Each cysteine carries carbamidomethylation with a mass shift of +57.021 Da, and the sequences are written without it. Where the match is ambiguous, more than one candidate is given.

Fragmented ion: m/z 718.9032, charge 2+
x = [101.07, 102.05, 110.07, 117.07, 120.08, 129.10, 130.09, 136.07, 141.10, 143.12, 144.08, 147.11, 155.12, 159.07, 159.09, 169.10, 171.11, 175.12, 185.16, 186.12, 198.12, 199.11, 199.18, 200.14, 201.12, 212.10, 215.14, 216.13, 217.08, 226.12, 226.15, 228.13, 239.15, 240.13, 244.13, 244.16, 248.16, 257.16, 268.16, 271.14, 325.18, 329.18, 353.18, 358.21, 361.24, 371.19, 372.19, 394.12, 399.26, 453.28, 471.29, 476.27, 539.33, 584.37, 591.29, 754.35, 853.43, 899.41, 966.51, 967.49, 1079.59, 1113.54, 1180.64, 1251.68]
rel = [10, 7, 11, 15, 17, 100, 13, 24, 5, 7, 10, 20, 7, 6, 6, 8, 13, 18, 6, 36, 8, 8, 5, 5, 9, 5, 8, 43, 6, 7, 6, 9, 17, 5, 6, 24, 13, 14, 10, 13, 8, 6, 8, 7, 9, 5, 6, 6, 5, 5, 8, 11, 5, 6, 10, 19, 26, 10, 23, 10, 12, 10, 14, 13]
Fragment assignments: 147.11 (y1+); 248.16 (y2+); 361.24 (y3+); 476.27 (y4+); 591.29 (y5+); 754.35 (y6+); 853.43 (y7+); 966.51 (y8+); 1079.59 (y9+); 1180.64 (y10+); 1251.68 (y11+); 186.12 (b2+); 257.16 (b3+); 358.21 (b4+); 471.29 (b5+); 584.37 (b6+); 129.10 (y1-H2O+); 130.09 (y1-NH3+); 169.10 (b2-NH3+); 239.15 (b3-H2O+); 240.13 (b3-NH3+); 453.28 (b5-H2O+); 394.12 (internal YDD); 399.26 (internal ATLI); 136.07 (immonium Y)
Top hit: GKATLIVYDDLTK [99%]
Elemental formula: C65H109N15O21; Monoisotopic mass: 1435.7922 Da; Precursor error: -0.3 ppm; Share of listed intensity explained: 53%; Residues the ladder does not order: G1-K2

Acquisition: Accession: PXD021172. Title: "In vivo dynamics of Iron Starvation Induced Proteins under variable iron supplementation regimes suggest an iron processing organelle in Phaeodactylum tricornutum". Taxon: Phaeodactylum tricornutum. Sample details: material: cells. Proteins were subjected to digestion with trypsin. The spectra were recorded on Q Exactive Plus.